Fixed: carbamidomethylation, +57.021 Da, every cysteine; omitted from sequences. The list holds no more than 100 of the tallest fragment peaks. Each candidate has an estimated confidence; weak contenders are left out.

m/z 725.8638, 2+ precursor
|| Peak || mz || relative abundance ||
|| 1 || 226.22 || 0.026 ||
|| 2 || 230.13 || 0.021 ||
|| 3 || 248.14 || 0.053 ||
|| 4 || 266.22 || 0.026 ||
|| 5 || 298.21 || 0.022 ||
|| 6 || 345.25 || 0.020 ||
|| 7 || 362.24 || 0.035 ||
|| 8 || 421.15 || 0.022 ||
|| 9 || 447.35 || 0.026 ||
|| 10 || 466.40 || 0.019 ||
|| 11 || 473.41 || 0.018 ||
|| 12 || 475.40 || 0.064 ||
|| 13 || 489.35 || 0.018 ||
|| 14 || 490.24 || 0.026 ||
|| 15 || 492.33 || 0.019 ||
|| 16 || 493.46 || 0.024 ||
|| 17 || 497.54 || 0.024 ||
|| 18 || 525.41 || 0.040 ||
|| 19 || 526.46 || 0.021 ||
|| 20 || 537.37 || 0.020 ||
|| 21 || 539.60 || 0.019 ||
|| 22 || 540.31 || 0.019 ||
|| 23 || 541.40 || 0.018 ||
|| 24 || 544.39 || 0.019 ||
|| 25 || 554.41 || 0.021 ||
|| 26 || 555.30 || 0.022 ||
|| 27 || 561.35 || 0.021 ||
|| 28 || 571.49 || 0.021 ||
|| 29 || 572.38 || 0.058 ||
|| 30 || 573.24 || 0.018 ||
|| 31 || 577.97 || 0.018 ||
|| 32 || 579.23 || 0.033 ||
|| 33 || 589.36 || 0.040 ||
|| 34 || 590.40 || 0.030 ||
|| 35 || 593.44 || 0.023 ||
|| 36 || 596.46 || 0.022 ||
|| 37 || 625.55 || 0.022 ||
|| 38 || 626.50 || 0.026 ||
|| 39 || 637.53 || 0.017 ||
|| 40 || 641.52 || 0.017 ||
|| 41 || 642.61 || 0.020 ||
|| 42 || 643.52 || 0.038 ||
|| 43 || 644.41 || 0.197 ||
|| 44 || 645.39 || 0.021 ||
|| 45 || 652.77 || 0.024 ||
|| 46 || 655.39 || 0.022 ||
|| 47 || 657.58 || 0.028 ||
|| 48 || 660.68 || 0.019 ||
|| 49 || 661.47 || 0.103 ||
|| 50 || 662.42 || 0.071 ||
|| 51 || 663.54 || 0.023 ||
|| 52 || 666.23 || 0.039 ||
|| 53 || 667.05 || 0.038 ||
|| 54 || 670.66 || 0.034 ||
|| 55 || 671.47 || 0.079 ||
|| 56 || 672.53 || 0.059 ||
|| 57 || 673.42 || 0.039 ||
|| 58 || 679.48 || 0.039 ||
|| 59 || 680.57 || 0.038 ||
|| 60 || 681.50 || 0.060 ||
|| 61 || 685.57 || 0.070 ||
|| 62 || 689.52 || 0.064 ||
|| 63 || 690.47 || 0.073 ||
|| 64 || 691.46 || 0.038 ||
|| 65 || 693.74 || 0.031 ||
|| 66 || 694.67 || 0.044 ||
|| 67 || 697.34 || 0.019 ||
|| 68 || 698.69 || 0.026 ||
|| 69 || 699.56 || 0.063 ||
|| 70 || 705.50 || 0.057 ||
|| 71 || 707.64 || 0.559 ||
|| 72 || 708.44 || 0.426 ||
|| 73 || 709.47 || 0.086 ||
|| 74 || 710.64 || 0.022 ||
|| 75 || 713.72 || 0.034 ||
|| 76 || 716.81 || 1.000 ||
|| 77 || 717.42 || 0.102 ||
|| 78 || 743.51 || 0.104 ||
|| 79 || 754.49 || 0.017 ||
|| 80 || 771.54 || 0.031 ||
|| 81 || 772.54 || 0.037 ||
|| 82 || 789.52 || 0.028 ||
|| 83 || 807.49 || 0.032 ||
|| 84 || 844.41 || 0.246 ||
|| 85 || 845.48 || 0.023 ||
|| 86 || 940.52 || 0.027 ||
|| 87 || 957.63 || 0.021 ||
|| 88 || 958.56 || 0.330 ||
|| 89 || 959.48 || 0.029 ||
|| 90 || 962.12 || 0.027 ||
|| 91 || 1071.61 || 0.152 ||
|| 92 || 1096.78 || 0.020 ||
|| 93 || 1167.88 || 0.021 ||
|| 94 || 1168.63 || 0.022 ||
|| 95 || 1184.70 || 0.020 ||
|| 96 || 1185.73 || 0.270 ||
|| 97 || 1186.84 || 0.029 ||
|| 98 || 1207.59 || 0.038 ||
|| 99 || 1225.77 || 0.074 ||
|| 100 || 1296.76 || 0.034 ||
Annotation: y_2 +AK(+8) (226.22); y_5 +CEE (644.41); y_6 +V (743.51); y_7 +T (844.41); y_8 +N (958.56); y_9 +L (1071.61); y_10 +N (1185.73); y_10²⁺ (593.44); y_11²⁺ +K(+8) (661.47); b_2 +EK(+8) (266.22); b_4 +NL (493.46); b_7 +NTV (807.49); b_10 +CEE (1225.77); b_11 +A (1296.76); y_8-H2O (940.52); y_10-NH3 (1168.63); b_3-H2O (362.24); b_4-H2O (475.40); b_5-H2O (589.36); b_6-H2O (690.47); b_7-H2O (789.52); b_10-H2O (1207.59); p-H2O²⁺ (716.81); y_5 M+1 (645.39); y_7 M+1 (845.48); y_8 M+1 (959.48); y_10 M+1 (1186.84)
Top hit: EK(+8)NLNTVCEEAK(+8) [99%]
Modifications: a heavy SILAC label on K2 and a heavy SILAC label on K12
Chemical formula: C46[13C]12H99N13[15N]4O23S
Calculated mass: 1449.7104 Da
Precursor error: +1.8 ppm
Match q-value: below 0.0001
Protein match: Lipoyl synthase (lipA, A6QFD6)
Protein's organism: Staphylococcus aureus
Stretches of unproven order: C8-E10

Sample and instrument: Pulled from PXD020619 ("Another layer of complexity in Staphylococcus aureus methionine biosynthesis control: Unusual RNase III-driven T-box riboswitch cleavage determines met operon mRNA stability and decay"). Source organism: Staphylococcus aureus subsp. aureus str. Newman. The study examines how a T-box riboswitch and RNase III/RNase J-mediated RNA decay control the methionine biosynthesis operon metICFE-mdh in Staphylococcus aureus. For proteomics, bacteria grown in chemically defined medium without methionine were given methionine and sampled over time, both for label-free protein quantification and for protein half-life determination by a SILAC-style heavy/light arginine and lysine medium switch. Digested with trypsin. Ions fragmented via CID. Expect fragment mass errors of up to 0.5 m/z.